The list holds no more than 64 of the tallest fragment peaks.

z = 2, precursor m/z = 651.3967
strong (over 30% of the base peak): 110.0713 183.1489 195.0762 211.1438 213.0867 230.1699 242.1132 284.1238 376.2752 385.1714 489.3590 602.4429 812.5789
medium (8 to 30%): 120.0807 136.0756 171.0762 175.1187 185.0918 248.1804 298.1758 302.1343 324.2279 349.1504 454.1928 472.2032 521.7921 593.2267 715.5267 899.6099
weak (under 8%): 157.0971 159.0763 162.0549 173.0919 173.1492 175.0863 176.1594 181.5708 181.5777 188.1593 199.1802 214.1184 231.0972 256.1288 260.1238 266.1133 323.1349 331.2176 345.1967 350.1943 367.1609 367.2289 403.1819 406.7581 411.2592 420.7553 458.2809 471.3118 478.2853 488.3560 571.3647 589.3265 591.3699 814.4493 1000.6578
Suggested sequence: (ac)-TSATSPIILK(tmt)
Conf.: 99%
Modifications: acetylation on the N-terminus and a TMT 6/10/11-plex tag on K10
Molecular formula: C56[13C]4H105N12[15N]O18
Calculated mass: 1300.7805 Da
Precursor error: -1.3 ppm
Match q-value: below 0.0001
From protein: Catenin alpha-2 (Ctnna2, Q61301)
Taxon: Mus musculus
Precursor neutral mass: 1300.779 Da
What each peak is: 376.2752: y1; 489.3590: y2; 602.4429: y3; 715.5267: y4; 812.5789: y5; 899.6099: y6; 1000.6578: y7; 231.0972: b2; 302.1343: b3; 403.1819: b4; 213.0867: b2-H2O; 284.1238: b3-H2O; 385.1714: b4-H2O; 472.2032: b5-H2O; 157.0971: internal SP-CO; 159.0763: internal SA; 173.0919: internal AT; 183.1489: internal PI-CO; 185.0918: internal SP; 211.1438: internal PI; 242.1132: internal SAT-H2O; 260.1238: internal SAT; 298.1758: internal SPI; 324.2279: internal PII; 411.2592: internal SPII; 230.1699: whole tag

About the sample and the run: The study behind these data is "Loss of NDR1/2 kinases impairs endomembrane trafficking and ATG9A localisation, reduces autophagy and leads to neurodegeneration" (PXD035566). The sample was obtained from Mus musculus. Sample conditions: strain: C57BL/6J background; material: hippocampus; time: postnatal day 20; extract: total proteome (phospho-enrichment flow-through), high-pH reversed-phase fraction; tmt mix: 5 control and 5 Ndr1/2 double knockout hippocampi; fraction: high-pH fraction 4. Enzyme: trypsin. MS2 spectra: HCD, acquired on Orbitrap Eclipse.